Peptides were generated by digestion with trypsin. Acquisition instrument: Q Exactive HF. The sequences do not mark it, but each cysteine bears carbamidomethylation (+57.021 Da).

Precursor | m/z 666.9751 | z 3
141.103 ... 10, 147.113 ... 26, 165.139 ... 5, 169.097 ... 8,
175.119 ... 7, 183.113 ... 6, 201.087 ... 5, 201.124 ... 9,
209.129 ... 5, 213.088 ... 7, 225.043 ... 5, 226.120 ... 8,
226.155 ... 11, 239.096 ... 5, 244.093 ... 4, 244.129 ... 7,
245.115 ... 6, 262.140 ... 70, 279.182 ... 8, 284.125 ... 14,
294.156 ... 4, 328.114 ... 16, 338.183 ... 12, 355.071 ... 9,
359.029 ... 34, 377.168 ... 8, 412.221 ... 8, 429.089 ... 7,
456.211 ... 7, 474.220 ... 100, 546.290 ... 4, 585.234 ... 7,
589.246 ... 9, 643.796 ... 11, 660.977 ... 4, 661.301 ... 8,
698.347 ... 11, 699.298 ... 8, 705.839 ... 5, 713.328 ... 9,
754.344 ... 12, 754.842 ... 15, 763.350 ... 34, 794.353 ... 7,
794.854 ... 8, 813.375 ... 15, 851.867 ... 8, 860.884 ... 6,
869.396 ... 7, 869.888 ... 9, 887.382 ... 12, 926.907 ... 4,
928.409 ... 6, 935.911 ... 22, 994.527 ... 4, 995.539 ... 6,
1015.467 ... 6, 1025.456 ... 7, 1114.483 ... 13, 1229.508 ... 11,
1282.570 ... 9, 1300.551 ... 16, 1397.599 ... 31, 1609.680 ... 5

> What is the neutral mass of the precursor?
Take the m/z, subtract 1.00728, multiply what remains by 3, and you get 1997.903 Da.

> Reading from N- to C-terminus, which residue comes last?
The residue is lysine (K).

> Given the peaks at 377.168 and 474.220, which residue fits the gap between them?
Peak-to-peak difference 97.052; matches proline (P), residue mass 97.053.

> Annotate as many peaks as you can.
y1 at 147.113 | y2 at 262.140 | y3 at 377.168 | y4 at 474.220 | y5 at 589.246 | y9 at 1015.467 | y11²⁺ at 643.796 | y13²⁺ at 794.353 | y14²⁺ at 851.867 | y15²⁺ at 887.382 | y16²⁺ at 935.911 | b2 at 226.155 | b4 at 412.221 | b6 at 713.328 | b12²⁺ at 705.839 | b13²⁺ at 763.350 | b15²⁺ at 869.396 | b16²⁺ at 926.907 | y2-H2O at 244.129 | y2-NH3 at 245.115 | y4-H2O at 456.211 | b2-NH3 at 209.129 | b3-H2O at 279.182 | b13-H2O²⁺ at 754.344 | b13-NH3²⁺ at 754.842 | b15-NH3²⁺ at 860.884 | prec-H2O³⁺ at 660.977 | prec-NH3³⁺ at 661.301 | internal-PA-CO at 141.103 | internal-PA at 169.097 | internal-DP at 213.088 | internal-PAD at 284.125 | internal-DDP at 328.114 | internal-PADWD at 585.234 | y13²⁺+i at 794.854

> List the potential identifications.
KPADWDDRPTIDDPDDK
Confidence: 99%

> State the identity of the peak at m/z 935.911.
The peak at m/z 935.911 belongs to y16²⁺, i.e. the last 16 residues (PADWDDRPTIDDPDDK), charge 2+.